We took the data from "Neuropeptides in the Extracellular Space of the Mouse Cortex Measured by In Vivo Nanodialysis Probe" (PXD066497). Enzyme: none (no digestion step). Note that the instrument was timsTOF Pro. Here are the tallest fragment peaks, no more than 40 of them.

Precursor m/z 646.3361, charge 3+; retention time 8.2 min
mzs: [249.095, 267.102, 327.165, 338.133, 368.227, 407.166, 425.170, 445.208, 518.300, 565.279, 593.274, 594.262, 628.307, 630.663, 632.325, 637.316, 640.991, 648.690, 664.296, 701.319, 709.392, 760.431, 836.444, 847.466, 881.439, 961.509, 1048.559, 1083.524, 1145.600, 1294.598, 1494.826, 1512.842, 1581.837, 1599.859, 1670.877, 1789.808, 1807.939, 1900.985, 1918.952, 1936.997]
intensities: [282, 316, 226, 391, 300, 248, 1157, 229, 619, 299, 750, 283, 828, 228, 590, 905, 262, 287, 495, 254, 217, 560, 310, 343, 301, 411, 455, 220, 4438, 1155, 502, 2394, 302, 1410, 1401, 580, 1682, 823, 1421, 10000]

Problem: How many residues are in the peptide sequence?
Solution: A total of 18 residues.

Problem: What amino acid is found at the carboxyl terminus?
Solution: F (phenylalanine).

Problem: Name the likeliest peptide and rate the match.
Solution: [Acetyl]-SHASPAAKPSNSKNPRVF - 99%

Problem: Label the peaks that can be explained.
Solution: 518.300 y4, 760.431 y6, 847.466 y7, 961.509 y8, 1048.559 y9, 1145.600 y10, 1512.842 y14, 1599.859 y15, 1670.877 y16, 1807.939 y17, 267.102 b2, 425.170 b4, 593.274 b6, 664.296 b7, 1494.826 y14-H2O, 1581.837 y15-H2O, 249.095 b2-H2O, 407.166 b4-H2O, 327.165 ASPA internal, 368.227 PAAK internal

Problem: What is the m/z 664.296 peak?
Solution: m/z 664.296: b7, the first 7 residues (SHASPAA), charge 1+.